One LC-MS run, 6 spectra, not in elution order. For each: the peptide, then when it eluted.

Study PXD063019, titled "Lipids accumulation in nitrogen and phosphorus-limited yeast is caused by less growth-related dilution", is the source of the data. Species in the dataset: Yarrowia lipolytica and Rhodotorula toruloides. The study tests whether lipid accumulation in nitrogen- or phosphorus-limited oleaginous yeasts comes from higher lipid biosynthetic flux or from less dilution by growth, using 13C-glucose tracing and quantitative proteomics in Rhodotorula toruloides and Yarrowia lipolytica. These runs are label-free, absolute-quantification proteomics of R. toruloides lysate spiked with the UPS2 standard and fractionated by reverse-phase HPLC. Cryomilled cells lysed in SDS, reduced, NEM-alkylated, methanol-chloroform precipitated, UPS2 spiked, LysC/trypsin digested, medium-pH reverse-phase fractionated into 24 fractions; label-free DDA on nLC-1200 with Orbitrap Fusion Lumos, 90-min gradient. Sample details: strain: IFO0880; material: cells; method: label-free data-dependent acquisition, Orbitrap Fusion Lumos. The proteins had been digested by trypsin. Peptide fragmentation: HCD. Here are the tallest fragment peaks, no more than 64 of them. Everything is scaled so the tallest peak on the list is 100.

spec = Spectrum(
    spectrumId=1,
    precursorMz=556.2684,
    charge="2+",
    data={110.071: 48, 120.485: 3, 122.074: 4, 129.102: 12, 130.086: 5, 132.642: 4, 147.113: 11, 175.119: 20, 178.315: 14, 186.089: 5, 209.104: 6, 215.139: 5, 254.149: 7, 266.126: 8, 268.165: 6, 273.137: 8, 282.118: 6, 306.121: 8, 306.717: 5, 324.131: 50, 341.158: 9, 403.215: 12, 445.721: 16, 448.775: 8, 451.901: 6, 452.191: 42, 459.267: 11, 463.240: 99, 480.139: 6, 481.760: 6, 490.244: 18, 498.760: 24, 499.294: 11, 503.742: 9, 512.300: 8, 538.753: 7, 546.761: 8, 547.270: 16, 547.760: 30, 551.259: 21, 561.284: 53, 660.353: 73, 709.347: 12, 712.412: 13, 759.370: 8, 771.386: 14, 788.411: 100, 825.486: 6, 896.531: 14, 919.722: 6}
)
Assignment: DAHQVASPMR (99%)
Annotation: 175.119: y_1+, 403.215: y_3+, 490.244: y_4+, 561.284: y_5+, 660.353: y_6+, 788.411: y_7+, 463.240: y_8++, 498.760: y_9++, 324.131: b_3+, 452.191: b_4+, 551.259: b_5+, 771.386: y_7-NH3+, 306.121: b_3-H2O+, 547.270: precursor-H2O++, 547.760: precursor-NH3++, 209.104: int(AH), 266.126: int(HQ), 110.071: H immonium
Eluted at 33.0 min

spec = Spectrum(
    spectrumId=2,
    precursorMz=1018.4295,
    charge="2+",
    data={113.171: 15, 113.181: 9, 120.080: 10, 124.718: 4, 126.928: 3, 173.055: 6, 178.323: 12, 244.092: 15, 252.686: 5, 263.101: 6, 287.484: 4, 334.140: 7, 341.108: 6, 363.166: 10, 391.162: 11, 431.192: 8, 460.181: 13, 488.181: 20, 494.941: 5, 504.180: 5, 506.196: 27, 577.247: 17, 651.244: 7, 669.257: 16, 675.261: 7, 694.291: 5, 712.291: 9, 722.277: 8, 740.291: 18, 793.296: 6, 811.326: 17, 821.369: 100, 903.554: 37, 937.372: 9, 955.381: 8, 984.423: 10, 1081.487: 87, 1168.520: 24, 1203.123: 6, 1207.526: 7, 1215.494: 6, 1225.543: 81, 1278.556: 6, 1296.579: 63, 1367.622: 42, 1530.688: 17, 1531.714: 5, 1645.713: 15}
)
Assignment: N[Deamidated]GAFDYAAGSPYPFADEDK (99%)
Annotation: 577.247: y_5+, 821.369: y_7+, 984.423: y_8+, 1081.487: y_9+, 1168.520: y_10+, 1225.543: y_11+, 1296.579: y_12+, 1367.622: y_13+, 1530.688: y_14+, 173.055: b_2+, 244.092: b_3+, 391.162: b_4+, 506.196: b_5+, 669.257: b_6+, 740.291: b_7+, 811.326: b_8+, 955.381: b_10+, 1215.494: b_12+, 1207.526: y_11-H2O+, 1278.556: y_12-H2O+, 488.181: b_5-H2O+, 651.244: b_6-H2O+, 722.277: b_7-H2O+, 937.372: b_10-H2O+, 363.166: a_4+, 712.291: a_7+, 263.101: int(FD), 334.140: int(AFD), 431.192: int(PFAD), 675.261: int(PFADED), 120.080: F immonium
Eluted at 73.7 min

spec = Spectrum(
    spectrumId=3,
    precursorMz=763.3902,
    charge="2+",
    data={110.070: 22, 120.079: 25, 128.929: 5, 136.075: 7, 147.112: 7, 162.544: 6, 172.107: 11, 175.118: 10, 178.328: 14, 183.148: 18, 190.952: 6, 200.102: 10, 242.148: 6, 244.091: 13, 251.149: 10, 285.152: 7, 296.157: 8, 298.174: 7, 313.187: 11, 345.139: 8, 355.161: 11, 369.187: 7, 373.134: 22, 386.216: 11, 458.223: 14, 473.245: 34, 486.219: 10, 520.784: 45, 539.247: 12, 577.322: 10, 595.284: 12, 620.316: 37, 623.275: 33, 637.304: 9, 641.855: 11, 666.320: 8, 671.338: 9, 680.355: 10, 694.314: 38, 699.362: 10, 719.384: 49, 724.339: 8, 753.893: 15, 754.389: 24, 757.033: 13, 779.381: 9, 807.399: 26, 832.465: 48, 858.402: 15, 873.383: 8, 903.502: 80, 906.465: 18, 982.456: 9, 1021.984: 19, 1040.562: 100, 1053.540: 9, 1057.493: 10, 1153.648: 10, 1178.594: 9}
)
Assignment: AGDEIHALVFSPNR (99%)
Annotation: 175.118: y_1+, 386.216: y_3+, 473.245: y_4+, 620.316: y_5+, 719.384: y_6+, 832.465: y_7+, 903.502: y_8+, 1040.562: y_9+, 520.784: y_9++, 1153.648: y_10+, 577.322: y_10++, 641.855: y_11++, 699.362: y_12++, 244.091: b_3+, 373.134: b_4+, 486.219: b_5+, 623.275: b_6+, 694.314: b_7+, 807.399: b_8+, 906.465: b_9+, 1053.540: b_10+, 369.187: y_3-NH3+, 345.139: a_4+, 458.223: a_5+, 595.284: a_6+, 666.320: a_7+, 754.389: precursor-H2O++, 251.149: int(IH), 110.070: H immonium, 120.079: F immonium
Eluted at 71.3 min

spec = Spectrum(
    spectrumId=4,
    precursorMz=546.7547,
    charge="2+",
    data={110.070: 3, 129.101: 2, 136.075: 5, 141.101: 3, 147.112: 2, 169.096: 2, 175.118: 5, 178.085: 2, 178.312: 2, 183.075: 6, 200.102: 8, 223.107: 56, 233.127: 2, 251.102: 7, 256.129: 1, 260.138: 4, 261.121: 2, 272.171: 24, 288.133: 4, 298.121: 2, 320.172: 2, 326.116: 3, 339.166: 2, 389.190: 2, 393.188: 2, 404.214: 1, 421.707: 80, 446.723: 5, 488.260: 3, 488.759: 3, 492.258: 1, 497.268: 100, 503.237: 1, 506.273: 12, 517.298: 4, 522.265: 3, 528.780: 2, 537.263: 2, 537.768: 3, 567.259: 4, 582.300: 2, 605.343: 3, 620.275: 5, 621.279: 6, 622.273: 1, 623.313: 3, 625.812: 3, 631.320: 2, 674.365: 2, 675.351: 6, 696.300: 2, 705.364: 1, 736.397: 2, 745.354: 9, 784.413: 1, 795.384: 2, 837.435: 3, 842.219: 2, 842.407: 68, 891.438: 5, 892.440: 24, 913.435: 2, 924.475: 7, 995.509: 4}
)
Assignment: SYPC[Nethylmaleimide]LQEK (99%)
Annotation: 147.112: y_1+, 404.214: y_3+, 517.298: y_4+, 745.354: y_5+, 842.407: y_6+, 421.707: y_6++, 503.237: y_7++, 251.102: b_2+, 129.101: y_1-H2O+, 223.107: a_2+, 233.127: int(YP-CO), 261.121: int(YP), 298.121: int(PC[Nethylmaleimide]-CO), 326.116: int(PC[Nethylmaleimide]), 567.259: int(PC[Nethylmaleimide]LQ), 696.300: int(PC[Nethylmaleimide]LQE), 136.075: Y immonium
Eluted at 44.7 min

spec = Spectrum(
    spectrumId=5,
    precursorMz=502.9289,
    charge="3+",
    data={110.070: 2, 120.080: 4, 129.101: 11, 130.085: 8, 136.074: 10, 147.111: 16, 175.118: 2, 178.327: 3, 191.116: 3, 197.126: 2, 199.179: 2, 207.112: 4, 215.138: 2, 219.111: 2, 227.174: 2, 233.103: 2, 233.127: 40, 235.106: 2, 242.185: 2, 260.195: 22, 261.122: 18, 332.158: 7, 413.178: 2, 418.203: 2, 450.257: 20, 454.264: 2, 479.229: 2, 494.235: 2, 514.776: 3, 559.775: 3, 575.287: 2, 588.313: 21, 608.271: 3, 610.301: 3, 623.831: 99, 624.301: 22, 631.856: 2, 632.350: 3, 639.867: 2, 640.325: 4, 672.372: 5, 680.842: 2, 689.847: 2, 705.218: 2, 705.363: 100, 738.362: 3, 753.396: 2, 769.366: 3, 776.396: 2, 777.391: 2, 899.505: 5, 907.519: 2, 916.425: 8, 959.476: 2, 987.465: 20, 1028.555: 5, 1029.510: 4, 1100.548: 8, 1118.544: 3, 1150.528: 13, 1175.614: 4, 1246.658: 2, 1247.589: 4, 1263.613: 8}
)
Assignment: PYAFEARPWELK (99%)
Annotation: 147.111: y_1+, 260.195: y_2+, 672.372: y_5+, 899.505: y_7+, 450.257: y_7++, 1028.555: y_8+, 514.776: y_8++, 1175.614: y_9+, 588.313: y_9++, 1246.658: y_10+, 623.831: y_10++, 705.363: y_11++, 261.122: b_2+, 332.158: b_3+, 479.229: b_4+, 608.271: b_5+, 418.203: b_7++, 1118.544: b_9+, 559.775: b_9++, 1247.589: b_10+, 624.301: b_10++, 680.842: b_11++, 129.101: y_1-H2O+, 130.085: y_1-NH3+, 242.185: y_2-H2O+, 1100.548: b_9-H2O+, 233.127: a_2+, 191.116: int(AF-CO), 207.112: int(YA-CO), 219.111: int(AF), 235.106: int(YA), 413.178: int(PWE), 120.080: F immonium, 136.074: Y immonium
Eluted at 61.3 min

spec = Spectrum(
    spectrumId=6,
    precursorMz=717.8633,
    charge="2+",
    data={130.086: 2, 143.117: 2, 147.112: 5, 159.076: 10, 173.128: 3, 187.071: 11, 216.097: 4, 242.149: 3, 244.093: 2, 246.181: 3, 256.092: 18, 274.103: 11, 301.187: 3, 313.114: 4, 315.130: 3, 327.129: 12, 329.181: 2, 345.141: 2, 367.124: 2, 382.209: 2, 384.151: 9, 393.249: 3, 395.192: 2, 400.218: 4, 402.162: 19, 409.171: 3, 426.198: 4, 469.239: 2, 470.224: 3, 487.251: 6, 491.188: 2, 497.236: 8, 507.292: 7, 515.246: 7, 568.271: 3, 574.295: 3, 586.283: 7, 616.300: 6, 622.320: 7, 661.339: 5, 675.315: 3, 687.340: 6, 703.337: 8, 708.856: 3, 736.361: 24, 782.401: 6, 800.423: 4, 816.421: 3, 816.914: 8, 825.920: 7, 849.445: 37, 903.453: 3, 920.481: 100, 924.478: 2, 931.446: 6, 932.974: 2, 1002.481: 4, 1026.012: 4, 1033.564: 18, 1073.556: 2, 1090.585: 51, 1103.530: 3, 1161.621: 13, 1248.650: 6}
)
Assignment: DASAGIALNDNFVK (99%)
Annotation: 147.112: y_1+, 246.181: y_2+, 393.249: y_3+, 507.292: y_4+, 622.320: y_5+, 736.361: y_6+, 849.445: y_7+, 920.481: y_8+, 1033.564: y_9+, 1090.585: y_10+, 1161.621: y_11+, 1248.650: y_12+, 187.071: b_2+, 274.103: b_3+, 345.141: b_4+, 402.162: b_5+, 515.246: b_6+, 586.283: b_7+, 130.086: y_1-NH3+, 903.453: y_8-NH3+, 1073.556: y_10-NH3+, 256.092: b_3-H2O+, 327.129: b_4-H2O+, 384.151: b_5-H2O+, 497.236: b_6-H2O+, 568.271: b_7-H2O+, 159.076: a_2+, 487.251: a_6+, 708.856: precursor-H2O++, 216.097: int(SAG), 242.149: int(AGI), 329.181: int(SAGI), 491.188: int(NDNF)
Eluted at 61.7 min